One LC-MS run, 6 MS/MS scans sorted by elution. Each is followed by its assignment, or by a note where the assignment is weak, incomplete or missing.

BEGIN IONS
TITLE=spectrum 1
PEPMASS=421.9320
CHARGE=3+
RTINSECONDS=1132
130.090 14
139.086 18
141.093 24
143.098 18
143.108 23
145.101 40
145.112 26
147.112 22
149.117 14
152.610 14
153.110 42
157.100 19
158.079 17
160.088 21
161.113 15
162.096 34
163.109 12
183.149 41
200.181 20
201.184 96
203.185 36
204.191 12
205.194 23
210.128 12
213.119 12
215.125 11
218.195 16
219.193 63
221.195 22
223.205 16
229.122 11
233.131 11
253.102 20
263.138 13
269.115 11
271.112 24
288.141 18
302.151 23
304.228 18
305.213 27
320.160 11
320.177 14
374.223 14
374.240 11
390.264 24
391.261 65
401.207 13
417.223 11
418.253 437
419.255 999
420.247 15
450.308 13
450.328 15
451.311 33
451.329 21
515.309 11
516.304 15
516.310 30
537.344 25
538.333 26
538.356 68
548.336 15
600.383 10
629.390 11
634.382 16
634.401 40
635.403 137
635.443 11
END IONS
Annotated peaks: -
Likeliest peptide: unknown
Measured neutral mass: 1262.774 Da

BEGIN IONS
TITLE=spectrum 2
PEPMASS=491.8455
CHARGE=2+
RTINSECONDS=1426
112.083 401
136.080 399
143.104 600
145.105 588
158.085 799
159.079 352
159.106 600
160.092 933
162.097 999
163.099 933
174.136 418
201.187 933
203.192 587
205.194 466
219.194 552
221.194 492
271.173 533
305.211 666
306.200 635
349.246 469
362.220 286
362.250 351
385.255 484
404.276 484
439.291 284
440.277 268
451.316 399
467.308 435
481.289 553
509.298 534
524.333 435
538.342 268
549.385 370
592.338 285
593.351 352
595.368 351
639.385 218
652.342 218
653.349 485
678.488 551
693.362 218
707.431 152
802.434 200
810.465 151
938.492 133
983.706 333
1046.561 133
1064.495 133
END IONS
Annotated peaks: -
Likeliest peptide: no reliable match
Measured neutral mass: 981.676 Da

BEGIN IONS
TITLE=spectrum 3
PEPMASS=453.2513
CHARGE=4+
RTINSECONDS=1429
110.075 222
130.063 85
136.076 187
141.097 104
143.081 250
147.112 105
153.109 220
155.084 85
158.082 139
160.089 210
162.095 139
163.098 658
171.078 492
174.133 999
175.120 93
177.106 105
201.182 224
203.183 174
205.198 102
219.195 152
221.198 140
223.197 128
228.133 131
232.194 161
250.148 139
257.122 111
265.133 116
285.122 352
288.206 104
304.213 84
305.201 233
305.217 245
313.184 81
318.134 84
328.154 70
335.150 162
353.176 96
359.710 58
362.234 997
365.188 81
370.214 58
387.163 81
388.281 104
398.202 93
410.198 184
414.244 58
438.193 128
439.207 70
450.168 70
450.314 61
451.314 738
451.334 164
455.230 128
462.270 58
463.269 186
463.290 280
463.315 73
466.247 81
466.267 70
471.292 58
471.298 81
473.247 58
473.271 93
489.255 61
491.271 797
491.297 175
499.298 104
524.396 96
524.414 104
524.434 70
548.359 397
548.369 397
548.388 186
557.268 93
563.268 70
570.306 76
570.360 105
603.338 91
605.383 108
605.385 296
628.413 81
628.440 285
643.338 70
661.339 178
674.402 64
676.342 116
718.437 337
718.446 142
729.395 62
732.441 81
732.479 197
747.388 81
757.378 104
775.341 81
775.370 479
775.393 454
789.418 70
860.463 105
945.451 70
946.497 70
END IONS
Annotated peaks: -
Likeliest peptide: none found
Measured neutral mass: 1808.976 Da

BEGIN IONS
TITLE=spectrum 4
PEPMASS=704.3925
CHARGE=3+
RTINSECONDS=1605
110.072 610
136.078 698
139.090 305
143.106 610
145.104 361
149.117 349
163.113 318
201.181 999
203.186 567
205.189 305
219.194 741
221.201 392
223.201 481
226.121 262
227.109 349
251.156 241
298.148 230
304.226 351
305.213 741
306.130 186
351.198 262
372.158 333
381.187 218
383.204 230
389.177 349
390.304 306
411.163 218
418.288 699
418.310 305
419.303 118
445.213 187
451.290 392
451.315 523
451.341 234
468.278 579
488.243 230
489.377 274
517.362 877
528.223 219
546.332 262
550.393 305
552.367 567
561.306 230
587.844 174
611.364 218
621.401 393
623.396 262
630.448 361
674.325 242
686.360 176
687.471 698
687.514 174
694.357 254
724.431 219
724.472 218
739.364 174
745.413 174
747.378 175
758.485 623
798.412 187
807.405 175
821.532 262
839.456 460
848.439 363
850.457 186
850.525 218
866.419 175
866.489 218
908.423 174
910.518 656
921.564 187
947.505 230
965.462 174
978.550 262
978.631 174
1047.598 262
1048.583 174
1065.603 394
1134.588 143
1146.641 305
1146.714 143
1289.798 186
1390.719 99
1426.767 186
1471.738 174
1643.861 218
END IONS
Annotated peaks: {"Imm-H": 110.072, "Imm-Y": 136.078, "intact tag": 305.213, "y1": 451.315, "b1": 468.278, "y2": 550.393, "y4": 758.485, "b5-H2O": 848.439, "y5": 921.564, "b6-H2O": 947.505, "y7": 1146.641, "b12-NH3": 1643.861}
Likeliest peptide: [iTRAQ8plex]-YPEATVPQYHAVK[iTRAQ8plex]
Reliability: about even, 55%
Alternatives: none found
Measured neutral mass: 2110.156 Da

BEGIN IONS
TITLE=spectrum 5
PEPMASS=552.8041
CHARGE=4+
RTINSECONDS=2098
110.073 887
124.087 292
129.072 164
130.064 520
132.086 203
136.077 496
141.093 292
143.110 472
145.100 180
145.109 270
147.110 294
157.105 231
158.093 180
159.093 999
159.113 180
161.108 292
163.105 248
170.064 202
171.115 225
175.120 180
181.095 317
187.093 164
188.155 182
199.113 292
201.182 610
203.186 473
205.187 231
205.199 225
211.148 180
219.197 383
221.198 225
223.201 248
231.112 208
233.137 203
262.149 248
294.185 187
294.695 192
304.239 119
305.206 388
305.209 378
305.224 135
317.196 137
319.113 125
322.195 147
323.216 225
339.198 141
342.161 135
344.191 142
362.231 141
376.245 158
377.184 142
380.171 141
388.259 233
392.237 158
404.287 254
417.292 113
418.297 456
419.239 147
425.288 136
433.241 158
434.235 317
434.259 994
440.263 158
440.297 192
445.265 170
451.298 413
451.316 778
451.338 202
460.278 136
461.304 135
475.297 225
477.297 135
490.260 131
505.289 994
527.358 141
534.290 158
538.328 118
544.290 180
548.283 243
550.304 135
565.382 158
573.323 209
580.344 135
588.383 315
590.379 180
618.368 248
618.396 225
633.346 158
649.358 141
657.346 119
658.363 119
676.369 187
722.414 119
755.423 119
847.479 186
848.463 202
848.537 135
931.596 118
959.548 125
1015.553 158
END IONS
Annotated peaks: -
Likeliest peptide: no peptide assigned
Measured neutral mass: 2207.187 Da

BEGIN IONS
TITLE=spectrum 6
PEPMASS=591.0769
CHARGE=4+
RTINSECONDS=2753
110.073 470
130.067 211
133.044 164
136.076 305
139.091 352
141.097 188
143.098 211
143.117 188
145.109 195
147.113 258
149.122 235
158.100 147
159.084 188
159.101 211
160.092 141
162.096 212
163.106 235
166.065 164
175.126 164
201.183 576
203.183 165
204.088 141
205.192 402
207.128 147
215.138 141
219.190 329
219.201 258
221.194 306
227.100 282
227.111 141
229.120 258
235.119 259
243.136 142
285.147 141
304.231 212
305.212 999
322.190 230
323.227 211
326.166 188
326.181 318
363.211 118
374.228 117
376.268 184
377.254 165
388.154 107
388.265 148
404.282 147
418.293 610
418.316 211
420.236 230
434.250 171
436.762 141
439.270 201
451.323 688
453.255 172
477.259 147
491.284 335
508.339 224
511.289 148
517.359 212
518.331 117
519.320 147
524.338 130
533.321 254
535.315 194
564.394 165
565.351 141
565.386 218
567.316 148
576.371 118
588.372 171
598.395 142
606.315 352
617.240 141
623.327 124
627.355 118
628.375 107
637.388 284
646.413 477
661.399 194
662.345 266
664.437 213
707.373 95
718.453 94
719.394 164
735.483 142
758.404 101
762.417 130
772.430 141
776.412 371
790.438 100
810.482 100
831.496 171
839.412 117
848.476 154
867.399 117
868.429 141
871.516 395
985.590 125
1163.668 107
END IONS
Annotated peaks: {"Imm-H": 110.073, "Imm-C(cam)": 133.044, "intact tag": 305.212, "y6 2+": 436.762, "y1": 451.323, "b1": 491.284, "y2": 508.339, "y3": 565.351, "b2": 606.315, "y4-H2O": 646.413, "y4": 664.437, "b3": 707.373, "y5-NH3": 718.453, "b4": 867.399, "y7": 985.590}
Likeliest peptide: [iTRAQ8plex]-WDTC[Carbamidomethyl]APEVILHAVGGK[iTRAQ8plex]
Reliability: highly likely, 90%
Alternatives: none found
PTMs: an iTRAQ 8-plex tag on the N-terminus, carbamidomethylation on C4 and an iTRAQ 8-plex tag on K16
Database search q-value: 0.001
Measured neutral mass: 2360.278 Da

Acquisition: This sample is of Felis catus origin. The sample: time: 7 days post-infection. The peptides come from proteins digested with trypsin. Instrument for these spectra: TripleTOF 5600.